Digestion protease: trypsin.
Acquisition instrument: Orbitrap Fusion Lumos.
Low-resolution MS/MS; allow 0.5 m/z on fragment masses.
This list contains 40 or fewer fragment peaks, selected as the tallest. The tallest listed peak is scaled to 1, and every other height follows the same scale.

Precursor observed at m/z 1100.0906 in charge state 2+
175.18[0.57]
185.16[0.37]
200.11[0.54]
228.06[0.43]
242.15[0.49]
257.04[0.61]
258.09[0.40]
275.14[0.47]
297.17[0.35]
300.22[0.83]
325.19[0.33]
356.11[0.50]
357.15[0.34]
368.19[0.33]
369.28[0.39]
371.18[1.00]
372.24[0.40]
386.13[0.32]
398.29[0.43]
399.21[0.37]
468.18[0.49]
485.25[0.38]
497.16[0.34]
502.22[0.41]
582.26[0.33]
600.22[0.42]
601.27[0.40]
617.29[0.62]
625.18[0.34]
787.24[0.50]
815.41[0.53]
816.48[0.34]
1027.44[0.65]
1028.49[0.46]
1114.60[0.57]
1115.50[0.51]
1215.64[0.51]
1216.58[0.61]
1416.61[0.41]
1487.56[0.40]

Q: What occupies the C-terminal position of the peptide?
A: R (arginine).

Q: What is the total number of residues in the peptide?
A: 21 residues long.

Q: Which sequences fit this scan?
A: LADVNSLASLTSPDTIVMPVR
ID confidence: secure

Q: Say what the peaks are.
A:
- y1, 175.18
- b2, 185.16
- b3, 300.22
- y3, 371.18
- y4, 502.22
- b6-H2O, 582.26
- b6, 600.22
- y7, 815.41
- y7 isotope, 816.48
- y9, 1027.44
- y9 isotope, 1028.49
- y10, 1114.60
- y10 isotope, 1115.50
- y11, 1215.64

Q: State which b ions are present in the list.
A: b2, b3 and b6.